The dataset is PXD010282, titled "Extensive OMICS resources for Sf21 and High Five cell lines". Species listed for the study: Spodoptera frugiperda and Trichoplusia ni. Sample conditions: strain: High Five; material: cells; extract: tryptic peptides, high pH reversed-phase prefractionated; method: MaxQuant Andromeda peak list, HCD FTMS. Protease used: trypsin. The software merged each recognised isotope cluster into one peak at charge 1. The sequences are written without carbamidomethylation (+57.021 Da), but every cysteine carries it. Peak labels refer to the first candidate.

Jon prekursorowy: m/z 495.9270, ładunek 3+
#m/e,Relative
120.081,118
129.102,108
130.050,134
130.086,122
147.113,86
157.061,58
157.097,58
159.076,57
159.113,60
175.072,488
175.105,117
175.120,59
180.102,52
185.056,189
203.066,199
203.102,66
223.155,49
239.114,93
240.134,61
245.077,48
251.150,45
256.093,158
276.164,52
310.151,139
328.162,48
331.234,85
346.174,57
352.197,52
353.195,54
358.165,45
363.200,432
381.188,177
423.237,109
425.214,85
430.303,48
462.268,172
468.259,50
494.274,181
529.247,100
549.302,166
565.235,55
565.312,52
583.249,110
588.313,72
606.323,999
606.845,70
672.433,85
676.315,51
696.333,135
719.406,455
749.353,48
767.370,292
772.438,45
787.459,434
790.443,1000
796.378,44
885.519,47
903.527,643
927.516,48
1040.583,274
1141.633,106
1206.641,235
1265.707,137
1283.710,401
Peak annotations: 159.076: int(SA), 175.072: a_2+, 175.120: y_1+, 185.056: b_2-H2O+, 203.066: b_2+, 223.155: int(HI-CO), 239.114: int(TH), 251.150: int(HI), 256.093: b_3-H2O+, 276.164: y_2+, 310.151: int(ATH), 346.174: y_3-NH3+, 352.197: int(THI), 363.200: y_3+, 381.188: int(AATH), 423.237: int(ATHI), 462.268: y_4+, 549.302: y_5+, 565.235: b_6-H2O+, 583.249: b_6+, 588.313: y_6-H2O+, 606.323: y_6+, 606.845: y_12++, 696.333: b_7+, 719.406: y_7+, 749.353: b_8-H2O+, 767.370: b_8+, 772.438: y_8-H2O+, 790.443: y_8+, 885.519: y_9-H2O+, 903.527: y_9+, 1040.583: y_10+, 1141.633: y_11+, 1265.707: y_13-H2O+, 1283.710: y_13+
ID: DSAATHIALGSVSTR
Est. probability: 0.99
Modifications: none; Molecular formula: C61H104N20O23; Calculated monoisotopic mass: 1484.7583 Da; Mass error: +0.6 ppm; Explained intensity: 73%; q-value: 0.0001; Precursor neutral mass: 1484.759 Da